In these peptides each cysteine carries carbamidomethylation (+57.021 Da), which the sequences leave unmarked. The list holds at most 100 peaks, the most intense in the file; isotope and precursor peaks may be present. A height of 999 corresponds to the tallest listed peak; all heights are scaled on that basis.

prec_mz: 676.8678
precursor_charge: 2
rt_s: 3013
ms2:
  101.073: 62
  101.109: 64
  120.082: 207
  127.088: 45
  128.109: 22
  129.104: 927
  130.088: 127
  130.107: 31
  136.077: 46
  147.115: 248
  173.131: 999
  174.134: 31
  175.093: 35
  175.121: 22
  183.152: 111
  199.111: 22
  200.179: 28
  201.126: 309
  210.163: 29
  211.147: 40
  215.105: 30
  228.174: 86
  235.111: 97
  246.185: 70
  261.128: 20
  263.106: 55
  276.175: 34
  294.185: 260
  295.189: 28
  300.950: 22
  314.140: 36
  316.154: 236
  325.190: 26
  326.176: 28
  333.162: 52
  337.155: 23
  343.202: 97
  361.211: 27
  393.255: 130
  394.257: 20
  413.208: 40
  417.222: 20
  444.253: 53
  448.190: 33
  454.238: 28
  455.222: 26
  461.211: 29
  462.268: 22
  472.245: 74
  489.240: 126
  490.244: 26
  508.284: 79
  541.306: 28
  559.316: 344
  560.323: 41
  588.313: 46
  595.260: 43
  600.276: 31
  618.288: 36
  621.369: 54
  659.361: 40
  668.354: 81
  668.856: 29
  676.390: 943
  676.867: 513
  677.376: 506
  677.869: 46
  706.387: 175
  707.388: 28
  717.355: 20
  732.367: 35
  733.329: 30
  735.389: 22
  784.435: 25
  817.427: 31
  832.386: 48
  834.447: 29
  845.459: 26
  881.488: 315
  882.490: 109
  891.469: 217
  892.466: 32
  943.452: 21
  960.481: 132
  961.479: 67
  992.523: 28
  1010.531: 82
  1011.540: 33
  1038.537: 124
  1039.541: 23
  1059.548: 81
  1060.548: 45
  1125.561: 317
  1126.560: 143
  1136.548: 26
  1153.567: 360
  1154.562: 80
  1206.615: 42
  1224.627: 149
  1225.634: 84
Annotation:
mz,ion
147.115,y1
294.185,y2
393.255,y3
508.284,y4
621.369,y5
784.435,y6
881.488,y7
1010.531,y8
1125.561,y9
1224.627,y10
228.174,b2
343.202,b3
472.245,b4
732.367,b6
845.459,b7
960.481,b8
1059.548,b9
1206.615,b10
129.104,y1-H2O
130.088,y1-NH3
276.175,y2-H2O
992.523,y8-H2O
210.163,b2-H2O
211.147,b2-NH3
325.190,b3-H2O
326.176,b3-NH3
454.238,b4-H2O
455.222,b4-NH3
943.452,b8-NH3
101.109,a1
200.179,a2
444.253,a4
668.354,prec-NH3++
676.867,prec++
489.240,PYLD internal
588.313,PYLDV internal
120.082,Imm-F
136.077,Imm-Y
130.107,y1-H2O 13C
295.189,y2 13C
394.257,y3 13C
490.244,PYLD internal 13C
668.856,prec-NH3++ 13C
882.490,y7 13C
961.479,b8 13C
1011.540,y8 13C
1060.548,b9 13C
1126.560,y9 13C
1225.634,y10 13C
Shortlist:
1. KVDEPYLDVFK, probability 99%
PTMs: none
Precursor error: +13.8 ppm
Backbone bonds with an ion: 10 of 10
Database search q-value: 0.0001
Source protein: Signal peptidase I (lepB, A0AAW9JVG0)
Taxon: Carnobacterium maltaromaticum
Measured neutral mass: 1351.721 Da
Apparently also in the isolation window: TVDFGQFPTDVK (2+), giving b2 201.126, y2 246.185, b3 316.154, y3 361.211, y5 559.316, y6 706.387, y7 834.447, y8 891.469, y9 1038.537, y10 1153.567

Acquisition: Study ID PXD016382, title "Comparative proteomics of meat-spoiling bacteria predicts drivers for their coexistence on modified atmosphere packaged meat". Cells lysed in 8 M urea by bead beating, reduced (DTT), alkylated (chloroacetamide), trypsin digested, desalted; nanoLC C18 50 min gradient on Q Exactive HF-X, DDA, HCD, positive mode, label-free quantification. Experimental condition: material: bacterial cells; medium: meat simulation medium; time: exponential growth phase. Proteins were subjected to digestion with trypsin. Precursors were fragmented using HCD; instrument: Q Exactive HF-X.